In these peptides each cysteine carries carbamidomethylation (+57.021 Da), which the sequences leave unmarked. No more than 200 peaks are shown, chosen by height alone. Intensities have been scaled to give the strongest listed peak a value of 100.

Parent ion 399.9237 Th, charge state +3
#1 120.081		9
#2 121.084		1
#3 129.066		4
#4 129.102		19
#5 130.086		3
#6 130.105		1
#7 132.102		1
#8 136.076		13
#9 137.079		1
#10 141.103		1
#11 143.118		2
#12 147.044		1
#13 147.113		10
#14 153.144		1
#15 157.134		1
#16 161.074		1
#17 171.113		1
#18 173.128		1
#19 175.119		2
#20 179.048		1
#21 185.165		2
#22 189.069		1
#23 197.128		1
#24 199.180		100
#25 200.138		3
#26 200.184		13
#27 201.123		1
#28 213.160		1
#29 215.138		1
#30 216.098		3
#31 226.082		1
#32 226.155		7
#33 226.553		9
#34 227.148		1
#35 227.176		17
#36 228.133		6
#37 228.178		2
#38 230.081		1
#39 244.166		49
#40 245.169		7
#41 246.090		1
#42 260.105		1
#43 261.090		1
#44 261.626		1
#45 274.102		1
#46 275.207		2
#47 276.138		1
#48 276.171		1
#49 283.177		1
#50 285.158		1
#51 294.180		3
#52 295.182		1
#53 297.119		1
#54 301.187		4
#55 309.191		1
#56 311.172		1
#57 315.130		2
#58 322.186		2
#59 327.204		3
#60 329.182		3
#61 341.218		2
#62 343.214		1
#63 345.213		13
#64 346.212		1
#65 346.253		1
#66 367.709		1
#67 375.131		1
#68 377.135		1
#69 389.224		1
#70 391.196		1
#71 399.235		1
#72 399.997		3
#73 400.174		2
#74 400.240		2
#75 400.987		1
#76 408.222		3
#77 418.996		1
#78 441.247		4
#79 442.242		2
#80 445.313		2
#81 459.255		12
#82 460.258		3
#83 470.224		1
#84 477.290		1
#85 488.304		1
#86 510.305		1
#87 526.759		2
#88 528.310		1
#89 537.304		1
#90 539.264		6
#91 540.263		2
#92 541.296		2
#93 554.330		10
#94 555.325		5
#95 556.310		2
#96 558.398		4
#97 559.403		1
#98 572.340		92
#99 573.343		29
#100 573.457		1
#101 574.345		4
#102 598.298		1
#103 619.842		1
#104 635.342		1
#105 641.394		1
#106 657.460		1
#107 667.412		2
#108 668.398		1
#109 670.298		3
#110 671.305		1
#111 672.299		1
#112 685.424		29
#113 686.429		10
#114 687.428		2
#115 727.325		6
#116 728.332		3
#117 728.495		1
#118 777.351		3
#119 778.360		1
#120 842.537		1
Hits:
1. LIENAVLVAKK	0.70
Neutral mass: 1196.749 Da
Peak labels:
m/z 129.10: y1-H2O
m/z 130.09: y1-NH3
m/z 130.11: y1-H2O isotope
m/z 147.11: y1
m/z 199.18: a2
m/z 200.18: a2 isotope
m/z 227.18: b2
m/z 228.18: b2 isotope
m/z 275.21: y2
m/z 285.16: NAV internal
m/z 297.12: ENA-H2O internal
m/z 315.13: ENA internal
m/z 445.31: y4
m/z 477.29: y9-H2O++
m/z 541.30: b5
m/z 558.40: y5
m/z 559.40: y5 isotope
m/z 657.46: y6

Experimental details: In terms of species, the sample is from Fervidobacterium pennivorans DSM 9078. The sample: strain: DSM 9078; genome: CP003260. Proteins were proteolysed with trypsin. Instrument = Orbitrap Exploris 480.